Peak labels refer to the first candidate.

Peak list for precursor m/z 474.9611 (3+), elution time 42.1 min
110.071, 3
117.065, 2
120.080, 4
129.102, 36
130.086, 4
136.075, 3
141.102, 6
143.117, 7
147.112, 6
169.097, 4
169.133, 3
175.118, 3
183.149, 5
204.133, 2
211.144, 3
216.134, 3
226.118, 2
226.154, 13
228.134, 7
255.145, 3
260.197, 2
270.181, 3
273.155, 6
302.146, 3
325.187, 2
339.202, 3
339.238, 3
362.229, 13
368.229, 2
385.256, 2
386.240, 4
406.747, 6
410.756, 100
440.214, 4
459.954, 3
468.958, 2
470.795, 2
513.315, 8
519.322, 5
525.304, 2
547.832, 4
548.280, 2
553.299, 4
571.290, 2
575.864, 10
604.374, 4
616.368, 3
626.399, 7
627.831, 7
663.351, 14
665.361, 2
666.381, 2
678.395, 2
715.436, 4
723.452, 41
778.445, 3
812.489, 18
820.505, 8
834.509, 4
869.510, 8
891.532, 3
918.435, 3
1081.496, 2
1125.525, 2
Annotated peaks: y1 = 147.11, y2 = 260.20, y5 = 616.37, y6 = 715.44, y7 = 812.49, y7^2 = 406.75, y8^2 = 470.80, y9^2 = 519.32, y10^2 = 575.86, b2 = 273.16, b3 = 386.24, y1-H2O = 129.10, y1-NH3 = 130.09, b2-H2O = 255.15, b3-H2O = 368.23, a1 = 117.07, precursor-H2O^3 = 468.96
Plausible peptides:
* (cam)-SKLPKPVQDLIK [0.40]
* SK(cam)LPKPVQDLIK [0.30]
* other [0.30]
The doubt is over which residue is modified.

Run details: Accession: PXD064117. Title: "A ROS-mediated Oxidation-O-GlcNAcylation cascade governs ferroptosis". Sample species: Homo sapiens. Protein cleavage by trypsin. The measurements used Orbitrap Fusion Lumos as the mass spectrometer and HCD for fragmentation.